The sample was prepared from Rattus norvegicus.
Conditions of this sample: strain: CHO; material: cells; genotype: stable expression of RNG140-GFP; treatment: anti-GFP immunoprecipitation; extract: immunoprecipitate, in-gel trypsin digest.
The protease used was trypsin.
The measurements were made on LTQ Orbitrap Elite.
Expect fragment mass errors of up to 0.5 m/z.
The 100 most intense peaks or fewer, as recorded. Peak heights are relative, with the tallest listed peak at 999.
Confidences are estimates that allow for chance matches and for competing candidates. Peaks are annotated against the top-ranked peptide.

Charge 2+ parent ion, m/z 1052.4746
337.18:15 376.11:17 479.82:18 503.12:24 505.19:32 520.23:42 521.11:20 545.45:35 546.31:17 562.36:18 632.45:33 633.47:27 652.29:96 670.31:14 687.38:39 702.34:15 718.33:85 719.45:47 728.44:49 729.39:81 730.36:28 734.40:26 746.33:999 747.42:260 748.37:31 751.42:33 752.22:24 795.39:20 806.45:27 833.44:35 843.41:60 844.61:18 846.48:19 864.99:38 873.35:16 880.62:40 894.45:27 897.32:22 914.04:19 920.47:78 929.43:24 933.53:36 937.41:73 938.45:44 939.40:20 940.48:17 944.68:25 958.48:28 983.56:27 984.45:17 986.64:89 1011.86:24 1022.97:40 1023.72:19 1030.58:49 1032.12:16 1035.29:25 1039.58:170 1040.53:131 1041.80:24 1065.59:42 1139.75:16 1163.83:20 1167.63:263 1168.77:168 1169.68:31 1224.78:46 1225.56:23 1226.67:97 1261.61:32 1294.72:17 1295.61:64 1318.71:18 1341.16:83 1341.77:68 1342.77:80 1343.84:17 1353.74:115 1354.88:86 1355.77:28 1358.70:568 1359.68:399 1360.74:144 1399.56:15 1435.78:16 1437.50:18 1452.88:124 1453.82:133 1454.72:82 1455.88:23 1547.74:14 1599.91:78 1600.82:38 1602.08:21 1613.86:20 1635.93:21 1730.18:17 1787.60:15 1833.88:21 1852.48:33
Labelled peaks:
| m/z | ion |
|---|---|
| 505.19 | y5+ |
| 652.29 | y6+ |
| 751.42 | y7+ |
| 937.41 | y9+ |
| 1065.59 | y10+ |
| 1261.61 | y12+ |
| 1358.70 | y13+ |
| 545.45 | b4+ |
| 632.45 | b5+ |
| 746.33 | b6+ |
| 843.41 | b7+ |
| 1039.58 | b9+ |
| 1167.63 | b10+ |
| 1224.78 | b11+ |
| 1353.74 | b12+ |
| 1452.88 | b13+ |
| 1599.91 | b14+ |
| 986.64 | b18++ |
| 734.40 | y7-NH3+ |
| 1833.88 | y17-NH3+ |
| 728.44 | b6-H2O+ |
| 729.39 | b6-NH3+ |
| 718.33 | a6+ |
| 730.36 | b6-NH3+ iso1 |
| 747.42 | b6+ iso1 |
| 844.61 | b7+ iso1 |
| 938.45 | y9+ iso1 |
| 1040.53 | b9+ iso1 |
| 1168.77 | b10+ iso1 |
| 1354.88 | b12+ iso1 |
| 1359.68 | y13+ iso1 |
| 1453.82 | b13+ iso1 |
| 1600.82 | b14+ iso1 |
Match: RPQYSNPPVQGEVM(+15.99)EGADN, probability 99%
Molecular formula: C87H134N26O33S
Intensity explained: 68%
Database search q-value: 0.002
Peptide ends: one end was not made by the enzyme
Residues whose order the peaks leave open: R1-Y4, P8-V9, E15-D18